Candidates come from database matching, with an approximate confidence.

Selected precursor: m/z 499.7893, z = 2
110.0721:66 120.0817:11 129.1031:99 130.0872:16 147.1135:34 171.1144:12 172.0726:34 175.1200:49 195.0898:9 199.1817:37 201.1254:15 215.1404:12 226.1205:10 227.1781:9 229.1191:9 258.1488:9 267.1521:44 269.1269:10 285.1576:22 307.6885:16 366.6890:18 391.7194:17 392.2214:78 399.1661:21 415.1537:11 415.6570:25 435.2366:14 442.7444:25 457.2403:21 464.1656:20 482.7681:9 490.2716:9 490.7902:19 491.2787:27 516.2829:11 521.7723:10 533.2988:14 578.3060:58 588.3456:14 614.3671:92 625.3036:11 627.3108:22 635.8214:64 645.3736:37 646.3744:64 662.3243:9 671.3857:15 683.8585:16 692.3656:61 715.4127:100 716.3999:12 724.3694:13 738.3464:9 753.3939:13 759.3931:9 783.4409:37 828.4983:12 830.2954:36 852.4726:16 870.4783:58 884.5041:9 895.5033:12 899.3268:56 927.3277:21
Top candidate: KSFFDKVK
Match confidence: very high
Molecular formula: C48H75N11O12
Calculated mass: 997.5597 Da
Matched intensity: 24%
Bonds covered: 5 of 7
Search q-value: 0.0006
Taxon: Acididesulfobacillus acetoxydans
Order not shown by the fragments: F3-D5
Interpreted peaks: 129.1031: y1-18, 392.2214: y6(2+), 870.4783: y7, 783.4409: y6, 147.1135: y1, 491.2787: precursor-17(2+), 490.7902: precursor-18(2+), 130.0872: y1-17, 852.4726: b7, 753.3939: b6, 120.0817: Imm-F, 625.3036: b5

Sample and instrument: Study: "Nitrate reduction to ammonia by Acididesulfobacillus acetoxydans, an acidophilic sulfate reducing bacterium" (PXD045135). Taxon: Acididesulfobacillus acetoxydans. Sample details: strain: DSM 29876; material: cells; medium: anoxic basal medium with glycerol and yeast extract; time: mid-exponential phase; treatment: nitrate as electron acceptor (20 mM nitrate). Proteins were subjected to digestion with trypsin. Instrument: Orbitrap Exploris 480 (fragmentation by HCD).